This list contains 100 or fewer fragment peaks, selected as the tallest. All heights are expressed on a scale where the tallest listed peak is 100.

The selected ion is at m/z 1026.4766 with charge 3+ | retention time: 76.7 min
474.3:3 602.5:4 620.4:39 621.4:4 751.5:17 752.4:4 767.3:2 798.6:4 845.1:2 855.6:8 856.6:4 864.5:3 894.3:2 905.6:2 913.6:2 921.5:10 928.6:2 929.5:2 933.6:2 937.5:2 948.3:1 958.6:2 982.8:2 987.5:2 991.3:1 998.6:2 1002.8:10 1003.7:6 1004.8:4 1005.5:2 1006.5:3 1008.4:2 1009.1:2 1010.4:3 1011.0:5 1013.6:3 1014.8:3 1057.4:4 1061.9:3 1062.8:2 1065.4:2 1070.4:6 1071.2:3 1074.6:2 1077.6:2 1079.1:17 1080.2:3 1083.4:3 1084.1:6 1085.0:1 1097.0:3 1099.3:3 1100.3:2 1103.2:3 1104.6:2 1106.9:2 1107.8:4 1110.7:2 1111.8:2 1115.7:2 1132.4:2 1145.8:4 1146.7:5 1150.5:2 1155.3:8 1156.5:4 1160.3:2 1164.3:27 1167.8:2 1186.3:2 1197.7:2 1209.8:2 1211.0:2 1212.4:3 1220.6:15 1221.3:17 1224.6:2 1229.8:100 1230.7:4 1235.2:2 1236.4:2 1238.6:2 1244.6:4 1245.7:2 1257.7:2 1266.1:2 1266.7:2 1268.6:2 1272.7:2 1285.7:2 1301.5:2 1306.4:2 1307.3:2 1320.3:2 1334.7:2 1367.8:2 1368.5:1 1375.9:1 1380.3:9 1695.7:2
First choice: GVFHGIENFINEASYMSM(ox)IGLMPGFGDK - leaning or GVFHGIENFINEASYM(ox)SMIGLMPGFGDK - doubtful
Measured neutral mass: 3076.408 Da
Annotated peaks for the first candidate: 620.4 (y6), 751.5 (y7), 864.5 (y8), 921.5 (y9), 905.6 (b16^2), 1079.1 (b19^2), 1107.8 (b20^2), 1164.3 (b21^2), 1229.8 (b22^2), 1380.3 (b25^2), 602.5 (y6-H2O), 1220.6 (b22-H2O^2), 621.4 (y6 isotope), 752.4 (y7 isotope)

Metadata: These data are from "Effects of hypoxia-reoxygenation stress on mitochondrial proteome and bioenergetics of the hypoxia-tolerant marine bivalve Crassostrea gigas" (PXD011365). The sample originates from Magallana gigas. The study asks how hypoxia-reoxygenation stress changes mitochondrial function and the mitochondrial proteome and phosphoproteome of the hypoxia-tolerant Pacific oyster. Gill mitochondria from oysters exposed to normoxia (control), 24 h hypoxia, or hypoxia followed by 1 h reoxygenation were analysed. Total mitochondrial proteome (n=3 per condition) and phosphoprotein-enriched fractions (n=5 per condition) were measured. The sample: material: gill mitochondria. enzyme=trypsin. Precursor fragmentation: CID. Expect fragment mass errors of up to 0.5 m/z.